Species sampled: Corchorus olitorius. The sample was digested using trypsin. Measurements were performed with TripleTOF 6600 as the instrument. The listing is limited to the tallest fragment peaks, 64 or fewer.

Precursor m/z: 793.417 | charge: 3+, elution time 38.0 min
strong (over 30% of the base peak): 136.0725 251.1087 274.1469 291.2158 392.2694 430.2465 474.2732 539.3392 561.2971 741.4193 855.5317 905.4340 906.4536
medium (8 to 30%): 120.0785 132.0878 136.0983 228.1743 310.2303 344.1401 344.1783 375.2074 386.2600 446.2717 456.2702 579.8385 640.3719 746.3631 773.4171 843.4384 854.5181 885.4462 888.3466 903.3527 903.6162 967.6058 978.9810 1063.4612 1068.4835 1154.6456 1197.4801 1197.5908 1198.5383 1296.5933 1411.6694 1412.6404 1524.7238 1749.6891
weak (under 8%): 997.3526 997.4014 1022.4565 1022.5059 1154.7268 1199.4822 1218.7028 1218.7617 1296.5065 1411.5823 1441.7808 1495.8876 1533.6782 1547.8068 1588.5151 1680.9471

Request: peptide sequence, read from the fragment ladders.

Precursor (3+) at m/z 793.417: neutral mass 2377.229 Da.

y-ion ladder, read starting at the C-terminus, from H2O plus a proton (19.018):
y1 291.2158: +272.1980 = K(+144.10)
y2 392.2694: +101.0536 = T
y3 539.3392: +147.0698 = F
y4 640.3719: +101.0327 = T
y5 741.4193: +101.0474 = T
y6 854.5181: +113.0988 = L/I
y7 967.6058: +113.0877 = L/I
Mass difference, last y ion to MH+: 1410.63 = a gap, not read here

b series, read from the N-terminus, beginning at a proton (1.007):
b1 274.1469: +273.1396 = E with the terminal +144.10
b2 375.2074: +101.0605 = T
b3 474.2732: +99.0658 = V
b4 561.2971: +87.0239 = S
b(n) 905.4340: +344.1369 = a gap, not read here
b(n) 1068.4835: +163.0495 = Y
b(n) 1296.5933: +228.1098 = possibly D + L/I, or E + V, or M + P (order not shown)
b(n) 1524.7238: +228.1305 = possibly D + L/I, or E + V (order not shown)

The complement of y 967.6058 lies 115.04 from b 1296.5933: D

Result: (itraq4)-ETVS{344.1369}Y{228.1098}DLLTTFTK(itraq4), incomplete where a mass is shown. L is written for L/I.

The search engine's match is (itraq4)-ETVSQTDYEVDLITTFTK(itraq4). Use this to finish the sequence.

Gap 344.1369 -> QTD (344.133)
Gap 228.1098 -> EV (228.111)
Peptide mass: 2377.214 Da (calculated).

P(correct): 99%
Matched peaks: {"291.2158": "y1", "392.2694": "y2", "539.3392": "y3", "640.3719": "y4", "741.4193": "y5", "854.5181": "y6", "967.6058": "y7", "274.1469": "b1", "375.2074": "b2", "474.2732": "b3", "561.2971": "b4", "905.4340": "b7", "1068.4835": "b8", "1296.5933": "b10", "1411.6694": "b11", "1524.7238": "b12", "456.2702": "b3-H2O", "446.2717": "a3", "120.0785": "immonium F"}